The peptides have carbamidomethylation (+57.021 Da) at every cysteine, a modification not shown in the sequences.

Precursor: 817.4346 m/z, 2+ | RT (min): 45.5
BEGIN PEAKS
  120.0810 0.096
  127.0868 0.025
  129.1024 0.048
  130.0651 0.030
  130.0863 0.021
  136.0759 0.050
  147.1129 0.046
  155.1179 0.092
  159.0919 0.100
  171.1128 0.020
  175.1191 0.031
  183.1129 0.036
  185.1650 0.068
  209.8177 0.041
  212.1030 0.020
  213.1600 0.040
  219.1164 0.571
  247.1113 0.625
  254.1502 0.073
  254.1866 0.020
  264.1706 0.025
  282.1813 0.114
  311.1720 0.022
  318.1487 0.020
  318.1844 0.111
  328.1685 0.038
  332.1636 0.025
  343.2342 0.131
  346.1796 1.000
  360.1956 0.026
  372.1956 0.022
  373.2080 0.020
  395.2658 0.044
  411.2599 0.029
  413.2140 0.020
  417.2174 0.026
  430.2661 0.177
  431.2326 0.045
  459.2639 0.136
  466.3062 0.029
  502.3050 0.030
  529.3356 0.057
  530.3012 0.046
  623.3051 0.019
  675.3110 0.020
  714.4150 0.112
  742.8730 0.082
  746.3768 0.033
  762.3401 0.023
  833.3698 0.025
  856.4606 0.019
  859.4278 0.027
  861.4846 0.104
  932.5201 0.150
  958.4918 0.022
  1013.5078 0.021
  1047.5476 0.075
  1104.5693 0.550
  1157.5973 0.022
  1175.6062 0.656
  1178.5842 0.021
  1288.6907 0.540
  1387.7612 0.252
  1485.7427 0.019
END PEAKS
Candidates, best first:
1. M(ox)VVIAGDAFGQVSPVK	near certain, 99%
Modified residues: oxidation on M1 | Chemical formula: C73H120N18O22S | Error: +0.1 ppm | Backbone bonds with an ion: 12 of 15 | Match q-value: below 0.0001 | Measured neutral mass: 1632.855 Da
Ions assigned:
* 120.0810 = F immonium
* 129.1024 = y1-H2O
* 130.0863 = y1-NH3
* 147.1129 = y1
* 183.1129 = b2-CH4SO
* 185.1650 = internal VI-CO
* 213.1600 = internal VI
* 219.1164 = a2
* 247.1113 = b2
* 282.1813 = b3-CH4SO
* 318.1844 = a3
* 328.1685 = b3-H2O
* 343.2342 = y3
* 346.1796 = b3
* 395.2658 = b4-CH4SO
* 430.2661 = y4
* 459.2639 = b4
* 466.3062 = b5-CH4SO
* 502.3050 = a5
* 529.3356 = y5
* 530.3012 = b5
* 714.4150 = y7
* 856.4606 = b9-CH4SO
* 861.4846 = y8
* 932.5201 = y9
* 1047.5476 = y10
* 1104.5693 = y11
* 1157.5973 = y12-H2O
* 1175.6062 = y12
* 1288.6907 = y13
* 1387.7612 = y14

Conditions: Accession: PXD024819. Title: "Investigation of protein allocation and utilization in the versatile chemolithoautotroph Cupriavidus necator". Origin (species): Cupriavidus necator H16. Sample conditions: strain: H16 (DSM 428); genome: GCA_000009285.2; material: whole cells; setting: chemostat steady state; medium: minimal medium, ammonium limitation (fructose carbon source); dilution rate: 0.20 per hour. The proteins had been digested by trypsin. Tandem mass spectra were obtained on Q Exactive HF by means of HCD fragmentation.